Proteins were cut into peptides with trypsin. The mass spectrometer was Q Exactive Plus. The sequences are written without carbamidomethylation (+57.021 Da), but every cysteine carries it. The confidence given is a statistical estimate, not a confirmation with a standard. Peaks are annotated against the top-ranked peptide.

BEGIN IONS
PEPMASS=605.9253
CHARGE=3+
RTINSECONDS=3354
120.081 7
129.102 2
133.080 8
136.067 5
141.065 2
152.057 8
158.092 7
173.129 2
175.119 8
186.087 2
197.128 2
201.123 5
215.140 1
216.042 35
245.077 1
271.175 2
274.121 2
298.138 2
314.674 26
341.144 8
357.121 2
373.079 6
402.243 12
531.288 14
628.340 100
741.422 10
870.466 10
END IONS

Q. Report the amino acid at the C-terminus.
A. Arginine, i.e. R.

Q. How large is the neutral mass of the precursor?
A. The value is 1814.754 Da, the product of (m/z − 1.00728) and 3.

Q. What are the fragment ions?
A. 628.340 y5 | 216.042 immonium Y(ph) | 314.674 y5++ | 531.288 y4 | 402.243 y3 | 870.466 y7 | 741.422 y6 | 341.144 internal PEN | 175.119 y1 | 158.092 a2 | 373.079 internal Y[+79.9663]E | 357.121 internal LY[+79.9663] | 186.087 b2 | 274.121 internal CL | 271.175 y2-NH3 | 245.077 internal ED

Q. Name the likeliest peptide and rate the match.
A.
1. NAEDCLY[+79.9663]ELPENIR [confident, 99%]

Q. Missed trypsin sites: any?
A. None present.